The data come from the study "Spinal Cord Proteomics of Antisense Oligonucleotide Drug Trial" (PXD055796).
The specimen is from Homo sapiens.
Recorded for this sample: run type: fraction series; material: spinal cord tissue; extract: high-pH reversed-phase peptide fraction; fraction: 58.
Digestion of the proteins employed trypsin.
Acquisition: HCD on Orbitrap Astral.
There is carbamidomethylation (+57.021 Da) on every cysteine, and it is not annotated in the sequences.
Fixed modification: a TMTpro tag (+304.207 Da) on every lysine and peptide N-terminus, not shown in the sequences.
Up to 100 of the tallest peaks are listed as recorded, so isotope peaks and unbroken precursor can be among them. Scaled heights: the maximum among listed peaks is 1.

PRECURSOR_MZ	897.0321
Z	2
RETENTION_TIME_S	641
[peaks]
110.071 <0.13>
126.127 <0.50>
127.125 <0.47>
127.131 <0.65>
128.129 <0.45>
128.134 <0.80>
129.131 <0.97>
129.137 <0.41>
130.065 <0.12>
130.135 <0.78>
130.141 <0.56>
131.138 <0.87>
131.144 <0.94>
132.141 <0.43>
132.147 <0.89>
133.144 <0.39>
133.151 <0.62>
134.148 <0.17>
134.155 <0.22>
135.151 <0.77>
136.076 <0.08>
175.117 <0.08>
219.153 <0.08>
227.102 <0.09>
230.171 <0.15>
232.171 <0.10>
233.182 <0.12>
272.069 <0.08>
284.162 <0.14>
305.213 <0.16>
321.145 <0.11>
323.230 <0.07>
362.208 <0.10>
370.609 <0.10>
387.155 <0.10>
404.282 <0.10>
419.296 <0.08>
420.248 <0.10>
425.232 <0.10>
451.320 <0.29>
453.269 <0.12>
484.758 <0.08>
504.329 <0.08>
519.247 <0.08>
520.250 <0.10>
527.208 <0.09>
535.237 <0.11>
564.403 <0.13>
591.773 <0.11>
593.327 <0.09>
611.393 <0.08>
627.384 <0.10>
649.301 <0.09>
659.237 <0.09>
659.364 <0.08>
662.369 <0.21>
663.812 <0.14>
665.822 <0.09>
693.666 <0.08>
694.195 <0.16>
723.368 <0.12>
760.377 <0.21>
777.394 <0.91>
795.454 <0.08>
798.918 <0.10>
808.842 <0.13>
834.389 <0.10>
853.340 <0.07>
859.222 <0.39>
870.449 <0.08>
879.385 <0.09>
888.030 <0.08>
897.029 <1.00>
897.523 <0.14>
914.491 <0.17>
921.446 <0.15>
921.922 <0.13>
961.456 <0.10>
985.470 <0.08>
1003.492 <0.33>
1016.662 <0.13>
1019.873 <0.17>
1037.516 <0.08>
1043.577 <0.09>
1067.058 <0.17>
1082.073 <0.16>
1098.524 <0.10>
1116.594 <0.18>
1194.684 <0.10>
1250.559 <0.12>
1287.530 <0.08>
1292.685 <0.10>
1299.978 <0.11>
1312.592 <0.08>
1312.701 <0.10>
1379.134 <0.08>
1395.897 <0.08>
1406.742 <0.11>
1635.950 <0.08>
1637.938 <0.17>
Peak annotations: [(126.127, "reporter ion"), (127.125, "reporter ion"), (127.131, "reporter ion"), (128.129, "reporter ion"), (128.134, "reporter ion"), (129.131, "reporter ion"), (129.137, "reporter ion"), (130.135, "reporter ion"), (130.141, "reporter ion"), (131.138, "reporter ion"), (131.144, "reporter ion"), (132.141, "reporter ion"), (132.147, "reporter ion"), (133.144, "reporter ion"), (133.151, "reporter ion"), (134.148, "reporter ion"), (134.155, "reporter ion"), (135.151, "reporter ion"), (305.213, "whole tag"), (451.320, "y1+"), (453.269, "int(PELI)"), (564.403, "y2+"), (662.369, "b3+"), (777.394, "b4+"), (888.030, "precursor-H2O++"), (897.029, "precursor++"), (897.523, "precursor++ M+1"), (985.470, "b6-H2O+"), (1003.492, "b6+"), (1016.662, "y6+")]
Top candidate: DIEDPELIIK, probability 99%
Chemical formula: C69[13C]14H139N13[15N]4O25
Mass error: +1.0 ppm
Matched intensity: 65%
Bonds covered: 5 of 9
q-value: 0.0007
Species: Homo sapiens
Stretches of unproven order: D1-E3, P5-E6